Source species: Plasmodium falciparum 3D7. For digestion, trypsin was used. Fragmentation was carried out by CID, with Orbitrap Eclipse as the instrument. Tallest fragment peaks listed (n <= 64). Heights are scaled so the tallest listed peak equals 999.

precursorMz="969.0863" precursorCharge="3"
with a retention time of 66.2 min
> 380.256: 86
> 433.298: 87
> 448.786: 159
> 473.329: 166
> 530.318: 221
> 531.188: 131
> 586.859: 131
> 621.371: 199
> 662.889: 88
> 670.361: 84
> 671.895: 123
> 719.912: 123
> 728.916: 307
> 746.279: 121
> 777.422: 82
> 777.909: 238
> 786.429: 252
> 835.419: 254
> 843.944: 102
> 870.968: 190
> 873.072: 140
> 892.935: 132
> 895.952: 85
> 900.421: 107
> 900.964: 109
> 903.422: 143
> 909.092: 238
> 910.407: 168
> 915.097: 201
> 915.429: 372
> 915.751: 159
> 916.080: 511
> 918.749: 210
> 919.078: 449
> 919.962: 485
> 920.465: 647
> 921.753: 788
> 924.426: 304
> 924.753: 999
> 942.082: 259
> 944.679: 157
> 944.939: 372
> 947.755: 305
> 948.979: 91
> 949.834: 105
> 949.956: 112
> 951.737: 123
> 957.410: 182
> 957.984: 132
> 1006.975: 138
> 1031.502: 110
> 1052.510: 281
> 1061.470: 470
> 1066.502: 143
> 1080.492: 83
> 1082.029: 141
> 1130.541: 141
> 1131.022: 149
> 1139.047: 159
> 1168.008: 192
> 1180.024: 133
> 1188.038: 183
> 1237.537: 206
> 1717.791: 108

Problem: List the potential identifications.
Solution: (ac)-MNNENTM(ox)NNDDNTS(ph)LYHNLRK(tmt) - 99%

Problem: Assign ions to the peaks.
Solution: 728.916 y10-H3PO4(2+), 947.755 parent-CH4SO(3+), 835.419 y11(2+), 786.429 y11-H3PO4(2+), 777.909 y10(2+), 530.318 y6(2+), 621.371 y8-H3PO4(2+), 1188.038 y17(2+), 448.786 y5(2+), 1139.047 y17-H3PO4(2+), 1131.022 y16(2+), 1082.029 y16-H3PO4(2+), 1006.975 y14(2+), 892.935 y12(2+), 957.984 y14-H3PO4(2+), 531.188 b4, 586.859 y7(2+), 671.895 y9-H3PO4(2+), 746.279 b6, 949.956 y13(2+), 1031.502 y15-H3PO4(2+), 900.964 y13-H3PO4(2+), 843.944 y12-H3PO4(2+), 380.256 y4(2+), 670.361 y8(2+), 1080.492 y15(2+)

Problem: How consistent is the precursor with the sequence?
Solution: The theoretical m/z is 969.0863, which gives an error of 0.0 ppm.

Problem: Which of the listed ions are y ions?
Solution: y4, y5, y6, y7, y8, y10, y11, y12, y13, y14, y15, y16 and y17.

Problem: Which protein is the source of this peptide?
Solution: Uncharacterized protein (PF3D7_1013200, Q8IJR3), residues 1 to 21.